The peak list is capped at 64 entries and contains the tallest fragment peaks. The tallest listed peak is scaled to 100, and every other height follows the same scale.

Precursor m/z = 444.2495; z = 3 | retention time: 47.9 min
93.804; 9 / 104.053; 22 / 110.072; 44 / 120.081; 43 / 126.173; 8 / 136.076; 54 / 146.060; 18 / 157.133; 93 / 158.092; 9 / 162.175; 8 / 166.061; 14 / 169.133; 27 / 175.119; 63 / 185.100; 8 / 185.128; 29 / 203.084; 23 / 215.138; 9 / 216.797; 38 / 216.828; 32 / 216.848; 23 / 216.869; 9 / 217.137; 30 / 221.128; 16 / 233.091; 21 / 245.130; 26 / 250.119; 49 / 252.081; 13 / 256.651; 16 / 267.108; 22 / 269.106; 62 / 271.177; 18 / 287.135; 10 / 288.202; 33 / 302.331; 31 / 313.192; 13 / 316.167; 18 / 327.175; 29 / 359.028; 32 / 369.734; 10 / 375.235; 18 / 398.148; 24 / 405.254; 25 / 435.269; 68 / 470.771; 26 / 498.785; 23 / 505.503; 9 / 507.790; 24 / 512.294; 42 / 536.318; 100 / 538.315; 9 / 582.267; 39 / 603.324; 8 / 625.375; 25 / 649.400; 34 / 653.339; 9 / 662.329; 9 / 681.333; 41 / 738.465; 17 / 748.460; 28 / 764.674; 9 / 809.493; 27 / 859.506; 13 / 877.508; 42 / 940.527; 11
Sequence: NYLMAILHTVR
Est. probability: 98%
Chemical formula: C60H99N17O15S
Precursor mass error: +3.0 ppm
Bonds covered: 7 of 10
Neutral mass: 1329.727 Da
Order not shown by the fragments: N1-L3, T9-V10
Ion assignments: y1 = 175.119; y3 = 375.235; y4 = 512.294; y4++ = 256.651; y5 = 625.375; y5++ = 313.192; y6 = 738.465; y6++ = 369.734; y7 = 809.493; y7++ = 405.254; y8 = 940.527; y8++ = 470.771; y1-NH3 = 158.092; a2 = 250.119; int LMA = 316.167; int AILH = 435.269; imm(M) = 104.053; imm(H) = 110.072; imm(Y) = 136.076

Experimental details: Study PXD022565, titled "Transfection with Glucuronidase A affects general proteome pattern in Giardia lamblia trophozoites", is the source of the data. Biological source: Giardia duodenalis assemblage B. The sample: strain: WBC6; material: trophozoites; genotype: wild type (untransfected); medium: modified TYI-S-33. The proteins underwent trypsin digestion. MS instrument: Q Exactive HF | fragmentation: HCD.